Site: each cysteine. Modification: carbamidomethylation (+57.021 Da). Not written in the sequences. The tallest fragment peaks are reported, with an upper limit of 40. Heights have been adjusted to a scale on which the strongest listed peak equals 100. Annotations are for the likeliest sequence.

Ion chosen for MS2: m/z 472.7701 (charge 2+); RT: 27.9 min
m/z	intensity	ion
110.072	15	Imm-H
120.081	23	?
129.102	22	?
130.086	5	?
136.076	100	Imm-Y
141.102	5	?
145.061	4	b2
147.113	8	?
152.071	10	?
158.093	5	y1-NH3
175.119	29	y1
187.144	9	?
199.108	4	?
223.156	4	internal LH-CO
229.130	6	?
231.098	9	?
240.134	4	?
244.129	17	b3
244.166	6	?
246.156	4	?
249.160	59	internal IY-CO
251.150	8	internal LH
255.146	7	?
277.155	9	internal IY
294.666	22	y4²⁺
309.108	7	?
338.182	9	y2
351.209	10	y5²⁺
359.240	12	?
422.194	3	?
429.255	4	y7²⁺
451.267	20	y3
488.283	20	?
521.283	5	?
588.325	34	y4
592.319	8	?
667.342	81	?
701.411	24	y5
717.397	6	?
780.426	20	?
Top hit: SGVLHIYR
Certainty: 99%
Calculated mass: 943.5240 Da
Error: +1.8 ppm
Intensity explained: 57%
Cleavages seen: 7 of 7
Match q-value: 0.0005
Precursor neutral mass: 943.526 Da

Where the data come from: The sample was digested using trypsin. The instrument was Q Exactive HF-X.